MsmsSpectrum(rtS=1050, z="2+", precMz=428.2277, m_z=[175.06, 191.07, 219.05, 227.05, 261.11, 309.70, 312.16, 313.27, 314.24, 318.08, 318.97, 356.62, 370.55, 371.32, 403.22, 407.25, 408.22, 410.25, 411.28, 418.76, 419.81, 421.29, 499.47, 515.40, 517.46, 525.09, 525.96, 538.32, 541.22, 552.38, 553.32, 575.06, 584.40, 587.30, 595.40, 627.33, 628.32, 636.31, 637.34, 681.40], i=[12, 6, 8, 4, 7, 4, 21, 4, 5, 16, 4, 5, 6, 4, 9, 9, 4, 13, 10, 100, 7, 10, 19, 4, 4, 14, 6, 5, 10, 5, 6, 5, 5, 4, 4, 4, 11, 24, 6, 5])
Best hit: M(+15.99)AVMIFK
Certainty: 0.90
Elemental formula: C39H66N8O9S2 | Calculated mass: 854.4394 Da | Precursor mass error: +1.7 ppm | Explained intensity: 35% | Cleavages seen: 3 of 6 | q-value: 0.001 | Protein: Cilia- and flagella-associated protein 54 (CFAP54, Q96N23)
Identified fragments: 418.76 [prec-H2O^2], 318.08 [b_3], 407.25 [y_3], 219.05 [b_2], 191.07 [a_2], 538.32 [y_4]

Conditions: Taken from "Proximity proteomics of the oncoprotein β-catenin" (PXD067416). Taxonomy: Homo sapiens. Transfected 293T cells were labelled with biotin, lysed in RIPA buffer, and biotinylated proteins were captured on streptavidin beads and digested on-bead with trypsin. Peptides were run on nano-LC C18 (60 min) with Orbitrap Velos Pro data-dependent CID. Sample conditions: strain: HEK293T; material: cells, streptavidin pull-down of biotinylated proteins; genotype: BioID-CTNNB1 fusion, transient; treatment: biotin; dose: 50 µM biotin; time: 18 h biotin labelling; medium: DMEM with 10% fetal bovine serum. Digestion protease: trypsin. The fragmentation method was CID, and the measurements were made on LTQ Orbitrap Velos. Expect fragment mass errors of up to 0.5 m/z.